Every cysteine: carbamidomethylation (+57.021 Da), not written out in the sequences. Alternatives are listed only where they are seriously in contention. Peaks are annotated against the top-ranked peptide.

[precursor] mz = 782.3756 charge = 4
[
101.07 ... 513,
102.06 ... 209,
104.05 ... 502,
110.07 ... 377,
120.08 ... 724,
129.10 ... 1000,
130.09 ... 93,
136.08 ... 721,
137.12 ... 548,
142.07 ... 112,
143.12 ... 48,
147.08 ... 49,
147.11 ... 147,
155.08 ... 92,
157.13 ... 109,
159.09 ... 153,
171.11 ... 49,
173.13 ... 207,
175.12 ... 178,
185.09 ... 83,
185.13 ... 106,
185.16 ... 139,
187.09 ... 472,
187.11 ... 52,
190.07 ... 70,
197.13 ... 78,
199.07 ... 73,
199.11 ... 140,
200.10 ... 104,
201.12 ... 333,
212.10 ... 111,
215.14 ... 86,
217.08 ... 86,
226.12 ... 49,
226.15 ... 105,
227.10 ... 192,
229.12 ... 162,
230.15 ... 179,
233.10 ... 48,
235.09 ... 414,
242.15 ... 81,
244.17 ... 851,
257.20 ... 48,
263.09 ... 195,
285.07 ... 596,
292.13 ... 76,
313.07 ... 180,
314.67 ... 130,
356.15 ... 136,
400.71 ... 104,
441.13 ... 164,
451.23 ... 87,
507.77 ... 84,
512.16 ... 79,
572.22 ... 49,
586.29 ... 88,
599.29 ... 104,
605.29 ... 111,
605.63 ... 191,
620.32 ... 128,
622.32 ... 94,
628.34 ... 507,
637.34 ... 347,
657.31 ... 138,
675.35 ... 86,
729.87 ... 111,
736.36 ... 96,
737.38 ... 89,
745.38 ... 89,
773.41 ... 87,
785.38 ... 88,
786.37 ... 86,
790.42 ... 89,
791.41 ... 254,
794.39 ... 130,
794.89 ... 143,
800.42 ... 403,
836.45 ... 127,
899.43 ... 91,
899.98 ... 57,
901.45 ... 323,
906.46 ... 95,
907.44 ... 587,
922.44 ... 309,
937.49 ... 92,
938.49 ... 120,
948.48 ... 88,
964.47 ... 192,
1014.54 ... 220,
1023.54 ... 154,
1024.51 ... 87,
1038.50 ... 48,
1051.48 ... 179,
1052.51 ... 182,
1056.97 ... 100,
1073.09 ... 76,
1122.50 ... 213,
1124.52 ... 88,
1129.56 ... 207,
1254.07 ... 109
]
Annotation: 147.11 [y1], 637.34 [y5], 800.42 [y6], 400.71 [y6^2], 901.45 [y7], 451.23 [y7^2], 1014.54 [y8], 507.77 [y8^2], 1129.56 [y9], 729.87 [y12^2], 794.39 [y13^2], 907.44 [y15^2], 605.29 [y15^3], 964.47 [y16^2], 1254.07 [y21^2], 263.09 [b2], 620.32 [b5], 1052.51 [b9], 657.31 [b11^2], 1056.97 [b18^2], 129.10 [y1-H2O], 130.09 [y1-NH3], 147.08 [y2-NH3^2], 785.38 [y13-H2O^2], 235.09 [a2], 1024.51 [a9], 356.15 [int PEE], 572.22 [int PEESE], 102.06 [immonium E], 104.05 [immonium M], 120.08 [immonium F], 136.08 [immonium Y], 605.63 [y15^3 13C], 794.89 [y13^2 13C]
Best candidate: MMTKKPGMFFNPEESELDLTYGNRYK
Reliability: 0.99
Precursor mass error: +2.3 ppm
Explained intensity: 44%
Organism: Homo sapiens
Measured neutral mass: 3125.473 Da

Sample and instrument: The material is from Homo sapiens. Experimental condition: strain: MCF-7; material: cell lysate; method: SILAC, Q Exactive; silac pair: MCF-7 vs MCF-7 control. Protease: trypsin. MS2 fragmentation method: HCD.